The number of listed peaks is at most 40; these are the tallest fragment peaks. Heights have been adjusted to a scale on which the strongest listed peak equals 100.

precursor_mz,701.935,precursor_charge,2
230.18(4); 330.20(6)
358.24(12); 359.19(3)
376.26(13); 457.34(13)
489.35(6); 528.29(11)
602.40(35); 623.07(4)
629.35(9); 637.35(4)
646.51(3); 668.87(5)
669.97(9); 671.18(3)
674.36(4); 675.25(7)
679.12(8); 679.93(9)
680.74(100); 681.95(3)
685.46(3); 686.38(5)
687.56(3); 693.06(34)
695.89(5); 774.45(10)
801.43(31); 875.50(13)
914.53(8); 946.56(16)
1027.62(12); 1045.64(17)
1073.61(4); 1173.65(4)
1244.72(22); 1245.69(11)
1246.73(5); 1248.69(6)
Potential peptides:
* [+229.1629]-QVATGDIIK[+229.1629] (99%)
Modified residues: a TMT 6/10/11-plex tag on the N-terminus and a TMT 6/10/11-plex tag on K9
Chemical formula: C57[13C]8H113N13[15N]2O18
Matched intensity: 52%
Bond coverage: 8 of 8
Cleavage: one end was not made by the enzyme
Stretches of unproven order: none
Explained peaks:
230.18(4) ?; 330.20(6) a1
358.24(12) b1; 359.19(3) ?
376.26(13) y1; 457.34(13) b2
489.35(6) y2; 528.29(11) b3
602.40(35) y3; 623.07(4) ?
629.35(9) b4; 637.35(4) ?
646.51(3) ?; 668.87(5) ?
669.97(9) ?; 671.18(3) ?
674.36(4) ?; 675.25(7) ?
679.12(8) ?; 679.93(9) ?
680.74(100) ?; 681.95(3) ?
685.46(3) ?; 686.38(5) b5
687.56(3) ?; 693.06(34) p-H2O²⁺
695.89(5) ?; 774.45(10) y5
801.43(31) b6; 875.50(13) y6
914.53(8) b7; 946.56(16) y7
1027.62(12) b8; 1045.64(17) y8
1073.61(4) ?; 1173.65(4) ?
1244.72(22) ?; 1245.69(11) ?
1246.73(5) ?; 1248.69(6) ?

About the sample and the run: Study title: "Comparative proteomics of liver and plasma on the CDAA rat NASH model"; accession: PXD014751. Sampled organism(s): Rattus norvegicus. Sample details: strain: Han Wistar (RjHan:WI); time: 12 weeks on diet; diet: CDAA and CSAA animals mixed in one TMT plex. Proteins were cut into peptides with trypsin. The fragmentation method was CID, and the measurements were made on Orbitrap Fusion Lumos. Fragment masses are of low resolution, good to about 0.5 m/z.